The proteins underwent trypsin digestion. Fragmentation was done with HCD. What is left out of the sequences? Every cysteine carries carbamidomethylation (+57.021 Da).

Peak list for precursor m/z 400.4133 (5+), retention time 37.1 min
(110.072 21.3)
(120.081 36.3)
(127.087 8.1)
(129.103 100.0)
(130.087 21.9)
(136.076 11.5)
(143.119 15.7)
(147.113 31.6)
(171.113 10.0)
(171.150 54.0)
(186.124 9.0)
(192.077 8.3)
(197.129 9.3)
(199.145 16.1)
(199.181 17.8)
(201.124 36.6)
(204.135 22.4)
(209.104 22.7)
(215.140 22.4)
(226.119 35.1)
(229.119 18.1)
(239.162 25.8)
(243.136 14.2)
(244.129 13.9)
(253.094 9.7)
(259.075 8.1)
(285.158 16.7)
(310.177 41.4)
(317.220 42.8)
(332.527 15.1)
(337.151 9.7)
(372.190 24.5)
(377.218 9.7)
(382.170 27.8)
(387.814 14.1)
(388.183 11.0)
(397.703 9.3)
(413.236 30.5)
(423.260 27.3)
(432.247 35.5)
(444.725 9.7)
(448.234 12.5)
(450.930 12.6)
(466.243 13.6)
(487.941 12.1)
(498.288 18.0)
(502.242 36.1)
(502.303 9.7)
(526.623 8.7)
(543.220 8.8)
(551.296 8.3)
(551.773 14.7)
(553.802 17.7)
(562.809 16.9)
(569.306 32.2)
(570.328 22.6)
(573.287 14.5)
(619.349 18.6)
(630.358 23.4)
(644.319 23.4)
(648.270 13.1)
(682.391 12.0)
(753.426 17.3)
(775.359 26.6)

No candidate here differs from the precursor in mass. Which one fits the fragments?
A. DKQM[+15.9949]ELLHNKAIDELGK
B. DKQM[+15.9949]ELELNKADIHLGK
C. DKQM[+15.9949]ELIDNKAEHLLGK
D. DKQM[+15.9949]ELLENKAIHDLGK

D. Matched ions (b and y): 10 for A, 15 for B, 10 for C and 19 for D.

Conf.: 0.99
Identified fragments:
110.072: immonium H
129.103: y1-H2O
130.087: y1-NH3
147.113: y1
186.124: y2-H2O
204.135: y2
226.119: b2-H2O
244.129: b2
285.158: y5^2
317.220: y3
332.527: y9^3
372.190: b3
377.218: y7^2
413.236: y11^3
432.247: y4
450.930: y12^3
498.288: y9^2
502.242: b8^2
551.296: y5-H2O
553.802: y10-H2O^2
562.809: y10^2
569.306: y5
619.349: y11^2
648.270: b5
682.391: y6
753.426: y7